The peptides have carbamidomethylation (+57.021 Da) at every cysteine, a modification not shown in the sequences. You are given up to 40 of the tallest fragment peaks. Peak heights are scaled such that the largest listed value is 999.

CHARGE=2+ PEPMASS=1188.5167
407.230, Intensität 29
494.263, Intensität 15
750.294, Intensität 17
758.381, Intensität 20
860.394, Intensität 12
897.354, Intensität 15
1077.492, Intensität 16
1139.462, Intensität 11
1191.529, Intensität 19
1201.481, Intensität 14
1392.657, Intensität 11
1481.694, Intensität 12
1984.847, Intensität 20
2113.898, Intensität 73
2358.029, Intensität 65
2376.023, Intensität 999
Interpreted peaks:
y3	407.230
y4	494.263
y6	758.381
y9	1077.492
y12	1392.657
y18	1984.847
y19	2113.898
b7	750.294
b8	897.354
prec	2376.023
Candidate sequences:
1. VYEEGGDFSTDVMSTTYSPYK | fairly high
Elemental formula: C105H150N22O39S; Calculated mass: 2375.0151 Da; Bonds covered: 9 of 20; Taxon: Flavobacterium johnsoniae; Neutral mass: 2375.019 Da

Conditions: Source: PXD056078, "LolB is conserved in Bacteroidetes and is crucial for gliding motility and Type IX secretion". Species: Flavobacterium johnsoniae. The enzyme used for digestion was trypsin. MS/MS acquired on timsTOF Pro.